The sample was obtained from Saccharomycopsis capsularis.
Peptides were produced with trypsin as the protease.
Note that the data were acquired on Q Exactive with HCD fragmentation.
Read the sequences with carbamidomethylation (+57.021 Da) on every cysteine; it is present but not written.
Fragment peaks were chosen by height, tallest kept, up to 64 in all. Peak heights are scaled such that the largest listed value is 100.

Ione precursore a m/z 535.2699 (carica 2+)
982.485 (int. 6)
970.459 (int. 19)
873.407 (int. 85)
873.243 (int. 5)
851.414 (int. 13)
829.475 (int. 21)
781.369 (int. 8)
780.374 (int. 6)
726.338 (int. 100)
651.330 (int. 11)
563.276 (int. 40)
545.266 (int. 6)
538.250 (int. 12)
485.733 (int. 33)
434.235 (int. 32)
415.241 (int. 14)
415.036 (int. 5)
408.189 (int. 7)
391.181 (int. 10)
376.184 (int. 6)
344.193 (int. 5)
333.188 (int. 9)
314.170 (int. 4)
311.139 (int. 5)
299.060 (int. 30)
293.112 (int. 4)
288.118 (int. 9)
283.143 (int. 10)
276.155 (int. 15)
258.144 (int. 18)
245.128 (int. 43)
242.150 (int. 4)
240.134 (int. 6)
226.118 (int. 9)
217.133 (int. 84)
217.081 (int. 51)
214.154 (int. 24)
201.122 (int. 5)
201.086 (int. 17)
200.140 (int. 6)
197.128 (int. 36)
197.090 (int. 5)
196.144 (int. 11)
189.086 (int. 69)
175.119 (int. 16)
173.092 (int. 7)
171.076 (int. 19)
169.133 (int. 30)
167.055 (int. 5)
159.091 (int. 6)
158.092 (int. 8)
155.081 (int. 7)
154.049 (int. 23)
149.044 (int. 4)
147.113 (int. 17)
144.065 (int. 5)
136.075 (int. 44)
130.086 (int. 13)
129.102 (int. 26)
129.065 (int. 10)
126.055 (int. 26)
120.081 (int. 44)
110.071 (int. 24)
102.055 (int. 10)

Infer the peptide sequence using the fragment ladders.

Precursor m/z = 535.2699, charge = 2+, neutral mass = 1068.525 Da.

Beginning at water plus a proton (19.018), read the y ions from the C-terminus:
y1 175.119: +156.101 = R
y3 333.188: +158.069 = maybe A + S, or G + T; order not shown
y4 434.235: +101.047 = T
y5 563.276: +129.041 = E
y6 726.338: +163.062 = Y
y7 873.407: +147.069 = F
y8 970.459: +97.052 = P
MH+ exceeds the last y ion by 99.07, corresponding to V

b series, N-terminal residue first, counted from a proton (1.007):
b2 197.128: +196.121 = maybe P + V; order not shown
b3 344.193: +147.065 = F

Reading, N- to C-terminus: VPFYET(158.069 Da)R (unresolved stretches are given as masses).

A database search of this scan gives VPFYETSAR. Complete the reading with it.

158.069 Da is SA, whose residues add up to 158.069.
The whole peptide comes to 1068.524 Da, against 1068.525 measured.

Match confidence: very strong, 99%
Fragment assignments:
y6: 726.338
y7: 873.407
PF-CO internal: 217.133
TS internal: 189.086
immonium F: 120.081
immonium Y: 136.075
PF internal: 245.128
y5: 563.276
b2: 197.128
y8(2+): 485.733
y4: 434.235
a2: 169.133
y8: 970.459
TS-H2O internal: 171.076
y1: 175.119
FY-CO internal: 283.143
immonium E: 102.055
y3: 333.188
y1-NH3: 158.092
PFY internal: 408.189
y5-H2O: 545.266
FY internal: 311.139
b3: 344.193
YE internal: 293.112